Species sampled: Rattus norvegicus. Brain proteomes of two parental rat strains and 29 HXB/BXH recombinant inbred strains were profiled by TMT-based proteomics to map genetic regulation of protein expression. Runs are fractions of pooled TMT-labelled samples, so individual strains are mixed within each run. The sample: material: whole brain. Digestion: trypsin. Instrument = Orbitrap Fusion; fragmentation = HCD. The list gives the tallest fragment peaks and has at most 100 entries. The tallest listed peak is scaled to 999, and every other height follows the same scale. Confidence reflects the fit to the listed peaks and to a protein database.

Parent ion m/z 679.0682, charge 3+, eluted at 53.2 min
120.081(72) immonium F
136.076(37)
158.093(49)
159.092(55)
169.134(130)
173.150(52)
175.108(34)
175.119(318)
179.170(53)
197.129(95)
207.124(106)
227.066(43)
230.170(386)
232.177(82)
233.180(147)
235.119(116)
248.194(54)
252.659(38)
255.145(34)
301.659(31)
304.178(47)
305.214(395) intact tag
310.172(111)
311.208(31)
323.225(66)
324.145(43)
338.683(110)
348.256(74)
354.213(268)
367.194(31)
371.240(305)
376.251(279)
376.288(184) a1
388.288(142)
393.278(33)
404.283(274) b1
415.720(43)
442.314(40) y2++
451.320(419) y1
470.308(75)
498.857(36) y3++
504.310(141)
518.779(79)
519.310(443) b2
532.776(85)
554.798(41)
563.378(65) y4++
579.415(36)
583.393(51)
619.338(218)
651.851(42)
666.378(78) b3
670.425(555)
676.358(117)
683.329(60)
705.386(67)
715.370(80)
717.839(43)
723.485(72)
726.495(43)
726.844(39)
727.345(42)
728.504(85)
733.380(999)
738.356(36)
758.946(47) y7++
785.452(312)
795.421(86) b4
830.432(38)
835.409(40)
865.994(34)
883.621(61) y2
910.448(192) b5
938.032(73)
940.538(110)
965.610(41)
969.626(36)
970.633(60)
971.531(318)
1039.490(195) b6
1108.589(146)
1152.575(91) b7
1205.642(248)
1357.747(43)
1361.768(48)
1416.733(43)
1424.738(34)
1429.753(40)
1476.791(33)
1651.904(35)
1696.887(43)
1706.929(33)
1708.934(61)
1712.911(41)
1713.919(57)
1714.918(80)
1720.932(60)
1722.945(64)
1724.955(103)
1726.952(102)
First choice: [+304.2071]-VDFEDEIK[+304.2071]K[+304.2071] - 99%
Modified residues: a TMTpro tag on the N-terminus, a TMTpro tag on K8 and a TMTpro tag on K9
Molecular formula: C74[13C]21H154N14[15N]6O27
Theoretical neutral mass: 2034.1819 Da
Mass error: +0.4 ppm
From protein: WD repeat-containing protein 48 (Wdr48, A6I3Y0)
Taxon: Rattus norvegicus
Observed mass: 2034.183 Da
Order taken from the database: none
Another precursor seems to contribute: [+304.2071]-AQDGGPPHWDSLVPVR [z=3] - y1 175.12, y3 371.24, y4 470.31, b2 504.31, y5 583.39, b3 619.34, y6 670.43, b4 676.36, b5 733.38, y7 785.45, b6 830.43, y8 971.53, y9 1108.59, y10 1205.64, y13 1416.73